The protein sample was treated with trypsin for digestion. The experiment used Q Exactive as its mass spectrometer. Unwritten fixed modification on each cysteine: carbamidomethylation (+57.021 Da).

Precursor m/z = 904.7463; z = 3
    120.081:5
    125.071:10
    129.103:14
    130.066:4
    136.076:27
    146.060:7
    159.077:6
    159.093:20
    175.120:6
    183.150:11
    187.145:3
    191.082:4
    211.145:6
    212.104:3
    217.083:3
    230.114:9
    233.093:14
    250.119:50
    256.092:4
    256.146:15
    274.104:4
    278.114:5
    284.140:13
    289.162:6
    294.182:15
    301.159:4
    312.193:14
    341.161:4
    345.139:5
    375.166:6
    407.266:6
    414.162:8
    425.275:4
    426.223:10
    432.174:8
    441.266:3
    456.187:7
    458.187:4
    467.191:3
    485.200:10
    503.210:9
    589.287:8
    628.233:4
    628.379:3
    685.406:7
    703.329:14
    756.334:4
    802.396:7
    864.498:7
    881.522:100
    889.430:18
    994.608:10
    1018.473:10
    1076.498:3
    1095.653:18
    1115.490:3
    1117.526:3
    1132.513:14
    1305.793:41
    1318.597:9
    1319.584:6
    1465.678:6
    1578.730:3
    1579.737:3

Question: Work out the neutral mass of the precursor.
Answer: Taking the proton mass 1.00728 off the m/z and then multiplying by 3 gives 2711.217 Da.

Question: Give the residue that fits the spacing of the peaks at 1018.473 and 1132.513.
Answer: Between the peaks lies a gap of 114.040, matching asparagine (N), for which the residue mass is 114.043.

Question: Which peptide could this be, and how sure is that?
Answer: NYPWGDGDKTLFWNESVNYHNR (almost certain)

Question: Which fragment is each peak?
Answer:
a2 250.119
imm. Y 136.076
imm. W 159.093
y7 889.430
y5 703.329
y9 1132.513
y8 1018.473
y3 426.223
y10 1318.597
y4 589.287
y6 802.396
internal-PWGD 456.187
y1 175.120
b3 375.166
y2 289.162
y11 1465.678
imm. F 120.081
b2 278.114
internal-PWG 341.161
y9-17 1115.490
y12+i 1579.737
y18(2+) 1076.498
y12 1578.730

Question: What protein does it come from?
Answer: Cytochrome c oxidase subunit 13, mitochondrial (eat-5, V5IRD7), residues 111 to 132.

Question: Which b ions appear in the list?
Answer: b2 and b3.